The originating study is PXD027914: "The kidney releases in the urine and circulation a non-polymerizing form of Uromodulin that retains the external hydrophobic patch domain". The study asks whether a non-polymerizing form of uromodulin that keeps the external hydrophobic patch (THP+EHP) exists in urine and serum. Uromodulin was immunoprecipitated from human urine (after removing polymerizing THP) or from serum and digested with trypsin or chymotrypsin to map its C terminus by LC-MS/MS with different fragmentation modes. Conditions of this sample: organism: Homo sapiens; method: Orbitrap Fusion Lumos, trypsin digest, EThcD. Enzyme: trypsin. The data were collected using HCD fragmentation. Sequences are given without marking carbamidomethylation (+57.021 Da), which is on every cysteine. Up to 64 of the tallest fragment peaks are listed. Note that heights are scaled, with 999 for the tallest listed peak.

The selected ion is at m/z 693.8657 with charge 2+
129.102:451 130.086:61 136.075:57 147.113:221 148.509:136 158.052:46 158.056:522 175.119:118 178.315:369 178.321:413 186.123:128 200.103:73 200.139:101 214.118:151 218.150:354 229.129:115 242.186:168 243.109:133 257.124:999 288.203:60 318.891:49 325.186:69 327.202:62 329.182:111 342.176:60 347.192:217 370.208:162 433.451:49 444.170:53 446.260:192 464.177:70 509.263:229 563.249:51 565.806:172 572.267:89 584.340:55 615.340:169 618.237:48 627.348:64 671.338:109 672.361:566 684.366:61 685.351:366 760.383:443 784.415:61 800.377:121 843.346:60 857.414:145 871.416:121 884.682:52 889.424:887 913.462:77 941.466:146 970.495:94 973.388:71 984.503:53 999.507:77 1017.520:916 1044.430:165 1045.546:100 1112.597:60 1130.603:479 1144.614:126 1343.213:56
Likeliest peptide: (+43.01)-NVLKEGQEVEAK (0.90)
Modifications: carbamylation on the N-terminus
Formula: C58H99N17O22
Calculated mass: 1385.7151 Da
Share of listed intensity explained: 66%
Bonds covered: 10 of 11
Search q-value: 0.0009
Stretches of unproven order: Q7-E8
Interpreted peaks:
ion	m/z
y1-H2O	129.102
y1-NH3	130.086
y1	147.113
b1	158.056
y2-H2O	200.139
y2	218.150
a2	229.129
int. LK	242.186
b2	257.124
y3-H2O	329.182
y3	347.192
b3	370.208
int. EGQE	444.170
y4	446.260
y9++	509.263
y10++	565.806
y11++	615.340
b5	627.348
b6	684.366
precursor-NH3++	685.351
y7	760.383
y8-H2O	871.416
y8	889.424
b8	941.466
y9-H2O	999.507
y9	1017.520
y10-H2O	1112.597
y10	1130.603